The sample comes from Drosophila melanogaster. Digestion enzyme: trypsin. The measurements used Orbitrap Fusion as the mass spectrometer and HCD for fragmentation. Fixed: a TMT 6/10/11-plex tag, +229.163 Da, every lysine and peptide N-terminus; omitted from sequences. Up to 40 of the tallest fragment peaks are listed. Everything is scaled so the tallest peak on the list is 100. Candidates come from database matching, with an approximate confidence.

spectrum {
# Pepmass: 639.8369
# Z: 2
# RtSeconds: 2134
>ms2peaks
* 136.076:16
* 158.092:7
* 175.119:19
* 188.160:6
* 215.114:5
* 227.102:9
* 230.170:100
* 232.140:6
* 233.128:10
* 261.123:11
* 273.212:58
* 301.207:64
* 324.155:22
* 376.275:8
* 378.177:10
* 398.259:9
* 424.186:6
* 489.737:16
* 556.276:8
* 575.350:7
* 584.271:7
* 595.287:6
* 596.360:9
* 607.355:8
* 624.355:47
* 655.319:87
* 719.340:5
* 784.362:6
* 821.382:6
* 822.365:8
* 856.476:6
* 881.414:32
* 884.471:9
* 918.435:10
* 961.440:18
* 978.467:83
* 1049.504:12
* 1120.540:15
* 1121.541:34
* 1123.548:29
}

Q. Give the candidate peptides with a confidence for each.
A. APPEPYYGR 99%

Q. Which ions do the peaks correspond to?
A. Y immonium 136.076; y1-NH3 158.092; y1 175.119; y2-NH3 215.114; PE internal 227.102; whole tag 230.170; y2 232.140; PY-CO internal 233.128; PY internal 261.123; a1 273.212; b1 301.207; PPE internal 324.155; y3-NH3 378.177; b2 398.259; PYY internal 424.186; y8++ 489.737; PPEPY internal 584.271; a4 596.360; b4 624.355; y5 655.319; y6 784.362; a6 856.476; y7 881.414; b6 884.471; y8-NH3 961.440; y8 978.467

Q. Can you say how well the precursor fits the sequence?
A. Against the calculated m/z of 639.8376, the error is -1.2 ppm.

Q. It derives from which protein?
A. Uncharacterized protein, isoform E (CG13818, A0A0B4K709), residues 77 to 85 (other genes whose proteins hold it: 3).

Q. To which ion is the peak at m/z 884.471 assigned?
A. Assignment for m/z 884.471: b6, i.e. the first 6 residues (APPEPY), charge 1+.